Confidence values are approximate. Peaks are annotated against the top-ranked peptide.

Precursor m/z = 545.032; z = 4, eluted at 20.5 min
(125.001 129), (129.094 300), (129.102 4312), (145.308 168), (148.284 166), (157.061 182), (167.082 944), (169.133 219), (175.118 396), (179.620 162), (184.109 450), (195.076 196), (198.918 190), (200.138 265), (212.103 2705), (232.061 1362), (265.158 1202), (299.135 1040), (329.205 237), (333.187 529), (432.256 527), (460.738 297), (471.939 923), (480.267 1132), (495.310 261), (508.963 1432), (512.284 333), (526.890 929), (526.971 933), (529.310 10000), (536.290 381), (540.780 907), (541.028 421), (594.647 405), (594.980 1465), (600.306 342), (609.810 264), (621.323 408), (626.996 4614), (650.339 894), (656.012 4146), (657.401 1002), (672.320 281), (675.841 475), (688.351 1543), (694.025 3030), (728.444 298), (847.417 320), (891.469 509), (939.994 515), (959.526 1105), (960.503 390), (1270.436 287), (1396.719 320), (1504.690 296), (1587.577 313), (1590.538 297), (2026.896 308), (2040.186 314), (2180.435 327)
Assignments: 175.118 -> y1 +R; 333.187 -> y3 +SA; 432.256 -> y4 +V; 529.310 -> y5 +P; 265.158 -> y5++; 657.401 -> y6 +K; 329.205 -> y6++; 728.444 -> y7 +A; 959.526 -> y10 +SGS; 480.267 -> y10++; 891.469 -> y17++; 594.647 -> y17+++; 939.994 -> y18++ +P; 626.996 -> y18+++; 656.012 -> y19+++ +S; 694.025 -> y20+++ +N; 212.103 -> b2 +PN; 299.135 -> b3 +S; 512.284 -> y5-NH3; 600.306 -> y12-NH3++; 650.339 -> y13-H2O++; 195.076 -> b2-NH3; 184.109 -> a2; 540.780 -> parent-NH3++++; 200.138 -> internal AK; 541.028 -> parent-NH3++++ M+1
Top candidate: PNSPPRPNTQESGSAKPVSAR - confident, 99%
PTMs: none | Molecular formula: C90H149N31O32 | Intensity explained: 64% | Backbone bonds with an ion: 11 of 20 | Protein: Uncharacterized protein C4orf17 (C4orf17, Q53FE4) | Position in protein: 319-339 | Organism: Homo sapiens | Precursor neutral mass: 2176.099 Da

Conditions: Organism(s): Homo sapiens. The protease used was trypsin. The method of fragmentation was HCD.